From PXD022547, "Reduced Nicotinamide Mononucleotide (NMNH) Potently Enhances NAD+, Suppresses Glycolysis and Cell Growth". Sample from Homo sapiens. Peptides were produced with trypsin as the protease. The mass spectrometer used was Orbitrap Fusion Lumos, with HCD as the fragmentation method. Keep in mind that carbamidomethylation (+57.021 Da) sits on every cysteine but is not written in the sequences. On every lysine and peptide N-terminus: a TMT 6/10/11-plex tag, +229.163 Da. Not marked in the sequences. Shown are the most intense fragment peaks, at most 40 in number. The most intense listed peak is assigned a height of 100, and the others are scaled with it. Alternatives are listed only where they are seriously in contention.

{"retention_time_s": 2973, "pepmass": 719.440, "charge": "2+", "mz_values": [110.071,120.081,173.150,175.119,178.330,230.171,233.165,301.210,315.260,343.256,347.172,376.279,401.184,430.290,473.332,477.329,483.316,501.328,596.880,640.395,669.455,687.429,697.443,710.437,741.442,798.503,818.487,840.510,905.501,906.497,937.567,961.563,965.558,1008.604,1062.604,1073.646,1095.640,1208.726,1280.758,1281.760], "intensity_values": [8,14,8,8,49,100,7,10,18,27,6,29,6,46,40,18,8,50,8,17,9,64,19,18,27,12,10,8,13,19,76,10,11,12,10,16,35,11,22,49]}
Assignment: LSAPVTYTK
Conf.: 0.99
PTMs: only the fixed ones; Molecular formula: C61[13C]8H114N12[15N]2O18; Calculated mass: 1436.8645 Da; Matched intensity: 63%; Source protein: Testisin (PRSS21, Q9Y6M0); Protein positions: 143-151; Taxon: Homo sapiens; Observed mass: 1436.865 Da
Annotation: 230.171 is tag ion; 315.260 is a1; 343.256 is b1; 376.279 is y1; 430.290 is b2; 473.332 is a3; 477.329 is y2; 483.316 is b3-H2O; 501.328 is b3; 640.395 is y3; 669.455 is a5; 697.443 is b5; 710.437 is p-H2O^2; 741.442 is y4; 798.503 is b6; 840.510 is y5; 937.567 is y6; 961.563 is b7; 1008.604 is y7; 1062.604 is b8; 1095.640 is y8